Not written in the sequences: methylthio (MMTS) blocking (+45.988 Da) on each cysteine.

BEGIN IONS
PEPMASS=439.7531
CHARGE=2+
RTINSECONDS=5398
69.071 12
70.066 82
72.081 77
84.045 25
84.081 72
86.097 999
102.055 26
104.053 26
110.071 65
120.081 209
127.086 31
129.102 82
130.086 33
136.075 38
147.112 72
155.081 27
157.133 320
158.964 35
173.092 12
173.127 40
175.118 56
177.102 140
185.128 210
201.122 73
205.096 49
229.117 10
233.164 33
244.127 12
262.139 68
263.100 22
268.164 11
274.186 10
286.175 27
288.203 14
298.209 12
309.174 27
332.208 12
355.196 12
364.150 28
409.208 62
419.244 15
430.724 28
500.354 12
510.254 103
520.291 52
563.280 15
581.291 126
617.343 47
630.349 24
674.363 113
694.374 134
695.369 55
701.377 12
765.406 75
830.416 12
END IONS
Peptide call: LALATFDK
Match confidence: 99%
Formula: C41H67N9O12; Precursor mass error: +0.8 ppm; Intensity explained: 68%; Bond coverage: 7 of 7; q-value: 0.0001; Residues whose order the peaks leave open: none
Ions assigned: immonium K-NH3 = 84.081; immonium L/I = 86.097; immonium F = 120.081; y1-H2O = 129.102; y1-NH3 = 130.086; y1 = 147.112; internal-AT-H2O = 155.081; a2 = 157.133; internal-AT = 173.092; b2 = 185.128; y2-H2O = 244.127; y2 = 262.139; internal-FD = 263.100; internal-LAT-H2O = 268.164; internal-LAT = 286.175; b3 = 298.209; internal-TFD = 364.150; y3 = 409.208; y4 = 510.254; y5-H2O = 563.280; y5 = 581.291; y6 = 694.374; y7 = 765.406

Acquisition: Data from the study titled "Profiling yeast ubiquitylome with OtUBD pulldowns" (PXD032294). Organism of origin: Saccharomyces cerevisiae. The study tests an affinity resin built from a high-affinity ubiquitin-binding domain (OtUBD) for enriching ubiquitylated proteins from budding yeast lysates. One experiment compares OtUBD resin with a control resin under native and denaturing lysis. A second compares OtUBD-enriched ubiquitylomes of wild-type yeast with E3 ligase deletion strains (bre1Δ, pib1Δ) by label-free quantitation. Cleaved with trypsin. These spectra were measured on Q Exactive.